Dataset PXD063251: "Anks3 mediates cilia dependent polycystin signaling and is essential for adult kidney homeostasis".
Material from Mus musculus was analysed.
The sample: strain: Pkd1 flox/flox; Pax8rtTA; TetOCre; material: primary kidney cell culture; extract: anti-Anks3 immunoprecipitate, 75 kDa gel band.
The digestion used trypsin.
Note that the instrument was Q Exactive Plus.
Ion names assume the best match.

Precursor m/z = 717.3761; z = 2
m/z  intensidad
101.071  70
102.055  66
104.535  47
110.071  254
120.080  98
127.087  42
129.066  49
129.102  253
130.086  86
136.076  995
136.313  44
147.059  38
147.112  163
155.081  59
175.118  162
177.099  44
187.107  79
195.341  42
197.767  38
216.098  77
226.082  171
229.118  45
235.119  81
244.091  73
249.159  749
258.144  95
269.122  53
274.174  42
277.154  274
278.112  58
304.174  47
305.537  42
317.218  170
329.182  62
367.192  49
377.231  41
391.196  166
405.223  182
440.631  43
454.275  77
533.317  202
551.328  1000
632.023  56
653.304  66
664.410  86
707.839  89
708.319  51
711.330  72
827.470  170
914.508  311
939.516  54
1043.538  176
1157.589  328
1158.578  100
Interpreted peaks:
551.328 → y5
136.076 → immonium Y
249.159 → a2
1157.589 → y10
914.508 → y8
277.154 → b2
110.071 → immonium H
129.102 → y1-H2O
405.223 → int. IPHG
1043.538 → y9
226.082 → int. NE-H2O
317.218 → y3
827.470 → y7
391.196 → b3
147.112 → y1
130.086 → y1-NH3
664.410 → y6
235.119 → int. PH
454.275 → y4
216.098 → int. NE-CO
244.091 → int. NE
102.055 → immonium E
278.112 → int. YN
Peptide matches:
- IYNESYIPHGLK, secure
Modified residues: none
Elemental formula: C67H100N16O19
Error: +1.8 ppm
Share of listed intensity explained: 75%
Backbone bonds with an ion: 9 of 11
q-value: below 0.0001
From protein: Exonuclease 3'-5' domain-containing protein 2 (Exd2, Q8VEG4)
Protein's organism: Mus musculus
Observed mass: 1432.738 Da